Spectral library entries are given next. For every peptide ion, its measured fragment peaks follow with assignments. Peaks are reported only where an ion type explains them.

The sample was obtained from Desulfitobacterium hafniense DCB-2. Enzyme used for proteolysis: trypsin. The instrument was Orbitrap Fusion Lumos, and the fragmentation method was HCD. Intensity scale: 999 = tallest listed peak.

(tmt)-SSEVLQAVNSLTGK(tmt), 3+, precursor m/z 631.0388
101.071	105	imm(Q)
184.072	51	int. NS-H2O
200.104	50	int. QA
202.083	125	int. NS
214.119	39	int. VN
230.171	494	whole tag
242.151	181	int. LQ
313.189	51	int. LQA
376.278	306	y1
433.300	609	y2
505.285	58	a3
516.337	55	y3-H2O
533.279	560	b3
534.348	999	y3
614.337	53	b4-H2O
647.432	218	y4
716.454	51	y5-H2O
717.440	59	y5-NH3
734.464	194	y5
745.432	733	b5
830.496	68	y6-H2O
831.484	84	y6-NH3
845.498	66	a6
848.507	287	y6
873.492	518	b6
944.529	411	b7
947.576	49	y7
1043.598	100	b8
Reliability: secure

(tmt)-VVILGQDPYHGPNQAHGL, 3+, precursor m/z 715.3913
110.072	999	imm(H)
230.172	492	whole tag
326.184	387	y3
329.241	327	b1
428.310	614	b2
541.395	506	b3
605.282	212	int. PNQAHG
654.478	264	b4
711.499	279	b5
793.396	282	y8
930.462	163	y9
954.588	660	b7
1214.707	153	b9
Reliability: secure

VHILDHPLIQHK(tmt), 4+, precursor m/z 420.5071
101.072	32	imm(Q)
110.072	999	imm(H)
183.151	280	int. PL-CO
199.182	103	int. IL-CO
209.141	120	a2
211.146	284	int. PL
223.157	247	int. HI-CO
225.100	79	int. DH-CO
227.177	32	int. IL
230.172	315	whole tag
235.121	42	int. HP
237.136	421	b2
242.152	29	int. IQ
251.152	158	int. HI
253.095	111	int. DH
257.173	217	y2++
312.689	219	y3-NH3++
322.212	40	y6+++
324.231	66	int. PLI
350.221	130	b3
366.180	106	int. LDH
376.279	716	y1
377.745	91	y4++
434.287	66	y5++
452.290	41	int. PLIQ
463.234	28	int. LDHP
474.302	40	y6-NH3++
479.265	253	int. HILD
482.815	150	y6++
513.339	563	y2
578.334	70	b5
623.387	60	y3-H2O
624.371	238	y3-NH3
641.398	194	y3
715.393	54	b6
754.483	108	y4
867.567	38	y5
964.620	75	y6
Reliability: secure

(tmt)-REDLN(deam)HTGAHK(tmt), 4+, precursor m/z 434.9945
110.072	647	imm(H)
159.077	34	int. TG
209.105	30	int. AH
230.172	319	whole tag
239.115	61	int. HT
257.173	423	y2++
258.163	29	b2++
292.692	44	y3++
296.137	36	int. HTG
315.676	582	b3++
321.203	53	y4++
332.511	119	b6+++
367.175	52	int. HTGA
371.727	95	y5++
372.219	34	b4++
376.279	747	y1
429.733	999	b5++
431.252	81	y6-H2O++
440.257	73	y6++
489.258	60	b6-H2O++
489.752	50	b6-NH3++
498.263	230	b6++
498.291	28	b2-NH3
513.339	271	y2
568.293	66	b8-H2O++
577.298	96	b8++
584.376	79	y3
612.817	32	b9++
613.319	228	b3-NH3
630.346	120	b3
641.398	161	y4
742.446	97	y5
743.435	39	b4
841.432	42	b5-NH3
858.457	120	b5
Reliability: secure

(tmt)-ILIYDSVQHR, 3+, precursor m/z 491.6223
101.072	17	imm(Q)
110.072	118	imm(H)
136.077	766	imm(Y)
158.093	44	y1-NH3
175.072	15	int. DS-CO
175.120	272	y1
203.068	15	int. DS
212.110	23	y3-NH3++
230.172	165	whole tag
251.104	22	int. YD-CO
266.126	34	int. QH
270.158	18	y4++
279.099	64	int. YD
294.169	16	y2-H2O
295.153	78	y2-NH3
312.180	149	y2
313.674	23	y5++
315.262	146	a1
343.257	473	b1
422.229	42	y3-H2O
423.213	70	y3-NH3
428.347	74	a2
440.239	280	y3
456.342	999	b2
522.282	17	y4-NH3
539.308	117	y4
541.432	79	a3
569.426	564	b3
609.315	37	y5-NH3
626.341	314	y5
723.357	38	y6-H2O
724.344	45	y6-NH3
732.490	61	b4
741.368	301	y6
847.518	165	b5
886.421	26	y7-H2O
904.432	122	y7
906.555	17	a6
916.540	48	b6-H2O
934.551	57	b6
Reliability: secure